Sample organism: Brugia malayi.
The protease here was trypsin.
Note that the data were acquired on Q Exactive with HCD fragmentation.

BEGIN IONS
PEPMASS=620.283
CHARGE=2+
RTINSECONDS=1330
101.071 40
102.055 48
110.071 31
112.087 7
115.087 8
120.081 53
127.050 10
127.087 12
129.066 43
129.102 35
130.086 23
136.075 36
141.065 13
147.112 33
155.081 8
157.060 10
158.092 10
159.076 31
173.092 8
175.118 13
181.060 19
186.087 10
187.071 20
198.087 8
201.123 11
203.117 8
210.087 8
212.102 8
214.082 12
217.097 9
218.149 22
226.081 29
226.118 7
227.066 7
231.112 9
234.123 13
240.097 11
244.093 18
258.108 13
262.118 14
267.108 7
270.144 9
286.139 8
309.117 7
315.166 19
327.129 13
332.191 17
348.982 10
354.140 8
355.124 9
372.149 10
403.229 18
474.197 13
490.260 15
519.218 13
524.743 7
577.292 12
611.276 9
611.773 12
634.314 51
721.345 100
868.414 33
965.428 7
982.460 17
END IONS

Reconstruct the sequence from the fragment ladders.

The precursor m/z of 620.283 at charge 2+ translates to a neutral mass of 1238.551 Da.

y fragments, read from the C-terminus, starting with one water and one proton (19.018):
y1 147.112: +128.094 = K
y2 218.149: +71.037 = A
y3 332.191: +114.042 = N
y4 403.229: +71.038 = A
y5 490.260: +87.031 = S
y6 577.292: +87.032 = S
y7 634.314: +57.022 = G
y8 721.345: +87.031 = S
y9 868.414: +147.069 = F
y10 982.460: +114.046 = N
From the final y ion to the whole peptide (MH+): 257.10 = a gap that fits A + W, or C(+57.02) + P, or E + Q (order open)

Start at 1.007 (a proton) and follow the b series from the N-terminus:
b 129.066: +128.059 = a gap that fits Q, or A + G (order open)
b 258.108: +129.042 = E
b 372.149: +114.041 = N
b 519.218: +147.069 = F

These singly charged ions give only part of the sequence: {128.059}ENFSGSSANAK.

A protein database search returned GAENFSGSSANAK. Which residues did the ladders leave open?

Gap 128.059 -> GA (128.059)
Peptide mass: 1238.553 Da (calculated).

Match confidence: very high
Annotation: 101.07: a2+, 102.06: E immonium, 120.08: F immonium, 129.07: b2+, 129.10: y1-H2O+, 130.09: y1-NH3+, 141.07: SA-H2O internal, 147.11: y1+, 158.09: AN-CO internal, 159.08: SA internal, 186.09: AN internal, 201.12: y2-NH3+, 218.15: y2+, 226.08: EN-H2O internal, 234.12: NF-CO internal, 240.10: b3-H2O+, 244.09: EN internal, 258.11: b3+, 262.12: NF internal, 315.17: y3-NH3+, 332.19: y3+, 354.14: b4-H2O+, 355.12: b4-NH3+, 372.15: b4+, 403.23: y4+, 490.26: y5+, 519.22: b5+, 577.29: y6+, 611.28: precursor-H2O++, 611.77: precursor-NH3++, 634.31: y7+, 721.35: y8+, 868.41: y9+, 965.43: y10-NH3+, 982.46: y10+